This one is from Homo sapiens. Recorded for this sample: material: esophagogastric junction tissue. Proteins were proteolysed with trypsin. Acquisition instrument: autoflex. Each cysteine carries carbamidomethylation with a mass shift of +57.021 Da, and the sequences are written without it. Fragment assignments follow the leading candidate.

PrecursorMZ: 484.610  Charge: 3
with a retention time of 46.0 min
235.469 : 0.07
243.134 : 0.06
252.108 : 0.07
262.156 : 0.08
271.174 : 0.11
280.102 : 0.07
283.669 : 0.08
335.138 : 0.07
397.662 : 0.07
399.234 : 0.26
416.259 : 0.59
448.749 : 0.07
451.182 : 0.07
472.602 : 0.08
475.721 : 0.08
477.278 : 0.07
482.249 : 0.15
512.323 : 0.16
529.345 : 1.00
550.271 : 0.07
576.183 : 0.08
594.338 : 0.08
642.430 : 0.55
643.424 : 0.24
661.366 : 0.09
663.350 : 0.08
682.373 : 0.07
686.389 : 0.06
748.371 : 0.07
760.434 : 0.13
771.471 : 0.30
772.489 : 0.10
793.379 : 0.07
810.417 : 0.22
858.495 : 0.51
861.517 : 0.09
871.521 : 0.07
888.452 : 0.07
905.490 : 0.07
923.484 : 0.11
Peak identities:
243.134 → internal EL
252.108 → internal NH
271.174 → y2-NH3
399.234 → y3-NH3
416.259 → y3
512.323 → y4-NH3
529.345 → y4
594.338 → b5
642.430 → y5
663.350 → b6-H2O
771.471 → y6
793.379 → b7-NH3
810.417 → b7
858.495 → y7
905.490 → b8-H2O
923.484 → b8
Likeliest peptide: KNHTLSELLQLR
ID confidence: 90%
PTMs: none
Formula: C63H110N20O19
Calculated mass: 1450.8256 Da
Explained intensity: 67%
Bonds covered: 5 of 11
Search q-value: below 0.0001
From protein: E3 ubiquitin-protein ligase TRIM47 (TRIM47, Q96LD4)
Residues: 69-80
Organism: Homo sapiens
Precursor neutral mass: 1450.808 Da